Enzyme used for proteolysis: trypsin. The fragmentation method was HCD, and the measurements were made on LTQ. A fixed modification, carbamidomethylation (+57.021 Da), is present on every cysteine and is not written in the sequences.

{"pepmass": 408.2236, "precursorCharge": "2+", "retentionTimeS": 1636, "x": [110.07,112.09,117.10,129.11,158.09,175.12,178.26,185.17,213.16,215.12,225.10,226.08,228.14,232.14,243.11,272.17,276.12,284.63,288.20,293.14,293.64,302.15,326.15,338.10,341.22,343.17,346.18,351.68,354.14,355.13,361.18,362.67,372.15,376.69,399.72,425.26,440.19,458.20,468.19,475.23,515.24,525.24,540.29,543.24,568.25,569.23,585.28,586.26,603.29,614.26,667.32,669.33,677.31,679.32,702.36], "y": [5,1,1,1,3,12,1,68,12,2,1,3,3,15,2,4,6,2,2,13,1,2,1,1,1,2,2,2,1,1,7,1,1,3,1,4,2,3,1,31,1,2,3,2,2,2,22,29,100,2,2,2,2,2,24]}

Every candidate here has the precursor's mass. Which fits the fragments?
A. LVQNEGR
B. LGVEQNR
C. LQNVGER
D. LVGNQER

Option: A; peptide: LVQNEGR.

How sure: 99%
What each peak is: 603.29 = y5; 185.17 = a2; 475.23 = y4; 586.26 = y5-17; 702.36 = y6; 585.28 = y5-18; 232.14 = y2; 293.14 = y5-18^2; 213.16 = b2; 175.12 = y1; 361.18 = y3; 458.20 = y4-17; 158.09 = y1-17; 228.14 = int. VQ; 302.15 = y5^2; 343.17 = y3-18; 215.12 = y2-17; 351.68 = y6^2; 243.11 = int. QN; 293.64 = y5-17^2; 341.22 = b3; 112.09 = imm R-17; 372.15 = int. QNE; 354.14 = int. QNE-18